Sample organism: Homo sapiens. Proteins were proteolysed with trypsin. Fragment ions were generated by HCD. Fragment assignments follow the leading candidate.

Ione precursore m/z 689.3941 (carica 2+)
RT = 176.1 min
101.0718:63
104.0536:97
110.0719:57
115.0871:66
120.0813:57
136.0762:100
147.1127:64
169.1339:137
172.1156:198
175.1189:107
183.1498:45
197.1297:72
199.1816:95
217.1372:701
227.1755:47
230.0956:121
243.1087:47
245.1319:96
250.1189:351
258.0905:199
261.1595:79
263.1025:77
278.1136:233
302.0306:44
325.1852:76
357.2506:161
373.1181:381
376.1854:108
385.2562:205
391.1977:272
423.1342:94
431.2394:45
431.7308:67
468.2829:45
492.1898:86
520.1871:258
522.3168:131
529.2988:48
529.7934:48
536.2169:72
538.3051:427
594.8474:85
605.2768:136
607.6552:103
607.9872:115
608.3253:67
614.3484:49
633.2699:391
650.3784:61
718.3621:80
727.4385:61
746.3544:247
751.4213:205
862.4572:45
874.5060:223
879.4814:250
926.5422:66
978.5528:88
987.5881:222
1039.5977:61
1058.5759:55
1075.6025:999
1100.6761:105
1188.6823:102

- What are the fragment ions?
  * 147.1127 = y1
* 357.2506 = y3
* 614.3484 = y5
* 727.4385 = y6
* 874.5060 = y7
* 987.5881 = y8
* 1100.6761 = y9
* 278.1136 = b2
* 391.1977 = b3
* 468.2829 = y4-NH3
* 250.1189 = a2
* 101.0718 = Imm-Q
* 120.0813 = Imm-F
* 136.0762 = Imm-Y

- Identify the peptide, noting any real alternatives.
  NYIIFIEQPLK
Confidence: 99%

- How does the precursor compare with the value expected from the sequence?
  The deviation from the calculated m/z of 689.3925 is +2.4 ppm.

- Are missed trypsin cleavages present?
  None present.

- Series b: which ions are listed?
  b2 and b3.